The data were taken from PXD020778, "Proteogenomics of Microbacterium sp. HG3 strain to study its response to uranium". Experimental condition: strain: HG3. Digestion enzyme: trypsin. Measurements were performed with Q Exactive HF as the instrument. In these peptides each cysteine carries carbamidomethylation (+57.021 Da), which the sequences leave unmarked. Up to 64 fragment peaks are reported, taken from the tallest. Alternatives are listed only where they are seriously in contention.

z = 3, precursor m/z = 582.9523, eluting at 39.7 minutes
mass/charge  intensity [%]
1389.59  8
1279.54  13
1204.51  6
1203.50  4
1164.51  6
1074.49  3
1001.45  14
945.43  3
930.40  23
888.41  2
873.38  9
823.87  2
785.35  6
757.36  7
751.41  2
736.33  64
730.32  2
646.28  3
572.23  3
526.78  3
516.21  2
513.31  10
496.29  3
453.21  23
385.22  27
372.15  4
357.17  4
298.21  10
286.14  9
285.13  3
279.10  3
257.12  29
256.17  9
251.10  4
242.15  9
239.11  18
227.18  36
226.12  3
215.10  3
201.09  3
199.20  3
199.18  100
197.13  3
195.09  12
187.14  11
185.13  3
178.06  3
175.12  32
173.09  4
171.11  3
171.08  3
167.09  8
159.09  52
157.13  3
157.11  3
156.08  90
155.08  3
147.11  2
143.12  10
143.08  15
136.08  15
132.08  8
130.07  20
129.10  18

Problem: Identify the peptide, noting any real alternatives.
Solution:
1) IIAAVDYAGHPADYDR, almost certain

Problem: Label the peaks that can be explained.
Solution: 175.12 [y1] | 453.21 [y3] | 736.33 [y6] | 873.38 [y7] | 930.40 [y8] | 1001.45 [y9] | 1164.51 [y10] | 1279.54 [y11] | 227.18 [b2] | 298.21 [b3] | 157.11 [y1-H2O] | 199.18 [a2] | 143.08 [internal-AA] | 143.12 [internal-AV-CO] | 157.13 [internal-IA-CO] | 167.09 [internal-GH-CO] | 171.11 [internal-AV] | 185.13 [internal-IA] | 195.09 [internal-GH] | 215.10 [internal-VD] | 242.15 [internal-AAV] | 251.10 [internal-DY-CO] | 256.17 [internal-IAA] | 279.10 [internal-DY] | 286.14 [internal-AVD] | 357.17 [internal-AAVD] | 136.08 [imm Y]

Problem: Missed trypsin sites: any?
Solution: It has none.